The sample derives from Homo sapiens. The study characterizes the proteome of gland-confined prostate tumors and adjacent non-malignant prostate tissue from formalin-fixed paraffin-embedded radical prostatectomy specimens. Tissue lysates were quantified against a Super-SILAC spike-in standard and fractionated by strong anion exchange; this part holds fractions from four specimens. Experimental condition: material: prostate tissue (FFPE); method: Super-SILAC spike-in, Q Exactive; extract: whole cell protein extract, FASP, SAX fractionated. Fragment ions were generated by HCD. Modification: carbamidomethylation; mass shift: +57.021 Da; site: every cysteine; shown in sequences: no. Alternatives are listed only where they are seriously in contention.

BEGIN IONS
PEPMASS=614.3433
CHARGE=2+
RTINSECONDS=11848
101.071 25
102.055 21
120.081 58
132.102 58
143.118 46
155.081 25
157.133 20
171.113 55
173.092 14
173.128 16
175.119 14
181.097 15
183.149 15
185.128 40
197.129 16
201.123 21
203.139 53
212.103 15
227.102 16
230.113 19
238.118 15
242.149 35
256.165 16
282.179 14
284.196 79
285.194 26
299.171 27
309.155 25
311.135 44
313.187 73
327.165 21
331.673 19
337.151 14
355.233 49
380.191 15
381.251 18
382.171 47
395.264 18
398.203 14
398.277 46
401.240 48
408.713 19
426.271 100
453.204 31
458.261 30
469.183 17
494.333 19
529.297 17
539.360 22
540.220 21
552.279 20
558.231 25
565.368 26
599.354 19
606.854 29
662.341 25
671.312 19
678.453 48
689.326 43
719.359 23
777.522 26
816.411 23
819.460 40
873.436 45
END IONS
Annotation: 132.102 (y1); 143.118 (a2); 171.113 (b2); 185.128 (y2-H2O); 203.139 (y2); 256.165 (internal IAA); 284.196 (b3); 327.165 (internal AGPT); 355.233 (b4); 398.277 (a5); 401.240 (y4); 426.271 (b5); 458.261 (y5); 529.297 (y6); 539.360 (b6); 671.312 (y7-H2O); 689.326 (y7)
Assignment: GLIAAICAGPTAL 0.99
Monoisotopic mass: 1226.6693 Da
Mass error: +2.2 ppm
Bonds covered: 10 of 12
Protein: Parkinson disease protein 7 (PARK7, Q99497)
Protein positions: 100-112
Species: Homo sapiens